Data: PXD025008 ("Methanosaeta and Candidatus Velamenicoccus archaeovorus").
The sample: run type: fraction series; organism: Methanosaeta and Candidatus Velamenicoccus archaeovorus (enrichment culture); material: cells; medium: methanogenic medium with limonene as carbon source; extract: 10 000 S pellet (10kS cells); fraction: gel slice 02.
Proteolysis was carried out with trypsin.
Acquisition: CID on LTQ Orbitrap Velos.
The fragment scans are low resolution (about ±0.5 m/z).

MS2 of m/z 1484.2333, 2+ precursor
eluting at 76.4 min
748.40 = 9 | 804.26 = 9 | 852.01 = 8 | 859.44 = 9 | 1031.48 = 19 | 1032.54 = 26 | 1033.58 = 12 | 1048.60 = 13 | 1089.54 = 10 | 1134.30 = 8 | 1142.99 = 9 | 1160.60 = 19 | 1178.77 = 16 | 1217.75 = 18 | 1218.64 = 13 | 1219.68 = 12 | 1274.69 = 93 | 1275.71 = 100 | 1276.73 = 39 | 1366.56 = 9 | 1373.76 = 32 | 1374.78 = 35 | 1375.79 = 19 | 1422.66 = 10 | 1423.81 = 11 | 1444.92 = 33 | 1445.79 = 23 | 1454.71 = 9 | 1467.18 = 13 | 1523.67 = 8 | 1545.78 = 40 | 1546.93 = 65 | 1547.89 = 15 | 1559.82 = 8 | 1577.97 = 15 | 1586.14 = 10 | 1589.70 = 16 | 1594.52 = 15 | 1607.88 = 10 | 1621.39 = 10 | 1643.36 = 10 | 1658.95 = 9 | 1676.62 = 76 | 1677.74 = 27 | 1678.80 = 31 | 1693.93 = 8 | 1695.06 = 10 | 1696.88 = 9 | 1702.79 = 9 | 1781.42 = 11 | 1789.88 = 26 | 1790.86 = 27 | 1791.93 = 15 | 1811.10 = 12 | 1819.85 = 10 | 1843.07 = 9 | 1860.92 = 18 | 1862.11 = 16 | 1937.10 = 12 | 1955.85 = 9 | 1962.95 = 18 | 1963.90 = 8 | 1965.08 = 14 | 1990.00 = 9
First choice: YGLTVEDVETALMTAVGGENITQTIEGR (high, 90%)
PTMs: none
Molecular formula: C126H207N33O47S
Intensity explained: 31%
Backbone bonds with an ion: 6 of 27
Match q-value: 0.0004
Order not fixed by the main ion series: Y1-T10, A11-M13, G17-E19, N20-R28
Annotated peaks: 859.44: b8-H2O, 1031.48: y9, 1089.54: b10-H2O, 1160.60: y10 or b11-H2O, 1217.75: y11 or y23^2, 1274.69: y12, 1373.76: y13, 1422.66: b13, 1444.92: y14, 1445.79: y14 13C, 1523.67: b14, 1545.78: y15, 1693.93: b16, 1695.06: b16 13C, 1789.88: y17 or b18-H2O, 1860.92: y18, 1862.11: y18 13C